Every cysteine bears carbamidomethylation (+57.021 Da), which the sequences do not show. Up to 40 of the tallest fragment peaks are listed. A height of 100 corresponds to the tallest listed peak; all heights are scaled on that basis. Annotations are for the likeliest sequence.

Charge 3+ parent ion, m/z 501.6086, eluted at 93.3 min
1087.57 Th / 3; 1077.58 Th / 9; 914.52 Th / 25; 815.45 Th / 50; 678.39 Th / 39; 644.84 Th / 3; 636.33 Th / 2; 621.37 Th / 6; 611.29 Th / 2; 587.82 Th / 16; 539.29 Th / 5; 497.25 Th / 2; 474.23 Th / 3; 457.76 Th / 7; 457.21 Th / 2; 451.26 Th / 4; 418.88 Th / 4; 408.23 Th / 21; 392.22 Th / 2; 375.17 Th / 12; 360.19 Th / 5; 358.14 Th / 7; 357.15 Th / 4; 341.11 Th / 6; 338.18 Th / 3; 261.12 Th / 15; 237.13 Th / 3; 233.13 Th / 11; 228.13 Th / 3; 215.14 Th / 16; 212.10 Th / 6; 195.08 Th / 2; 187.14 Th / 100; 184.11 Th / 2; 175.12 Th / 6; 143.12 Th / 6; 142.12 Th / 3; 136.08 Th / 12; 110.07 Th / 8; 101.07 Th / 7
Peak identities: {"H immonium": 110.07, "Y immonium": 136.08, "y_1+": 175.12, "internal NP-CO": 184.11, "a_2+": 187.14, "internal NP": 212.10, "b_2+": 215.14, "internal LN": 228.13, "internal PY-CO": 233.13, "internal VH": 237.13, "internal PY": 261.12, "y_2+": 338.18, "internal PYV": 360.19, "internal NPY": 375.17, "y_10+++": 392.22, "y_7++": 408.23, "y_3+": 451.26, "y_8++": 457.76, "internal NPYV": 474.23, "internal PYVH": 497.25, "y_9++": 539.29, "y_10++": 587.82, "internal PYVHGG": 611.29, "y_5+": 621.37, "y_11-NH3++": 636.33, "y_11++": 644.84, "y_6+": 678.39, "y_7+": 815.45, "y_8+": 914.52, "y_9+": 1077.58}
Candidates, best first:
1) TLNPYVHGGILYR | 0.99
Mods: none; Chemical formula: C70H107N19O18; Calculated monoisotopic mass: 1501.8041 Da; Cleavages seen: 10 of 12; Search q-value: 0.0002; Protein match: Bifunctional purine biosynthesis protein PurH (purH, B9L973); Measured neutral mass: 1501.804 Da

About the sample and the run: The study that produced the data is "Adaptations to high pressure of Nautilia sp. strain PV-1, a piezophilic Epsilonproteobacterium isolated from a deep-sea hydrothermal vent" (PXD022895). Sample organism: Nautilia sp. PV-1. The sample: strain: PV-1; material: cells; genome: NZ_CP026530. The protein sample was treated with trypsin for digestion. The instrument was Q Exactive HF.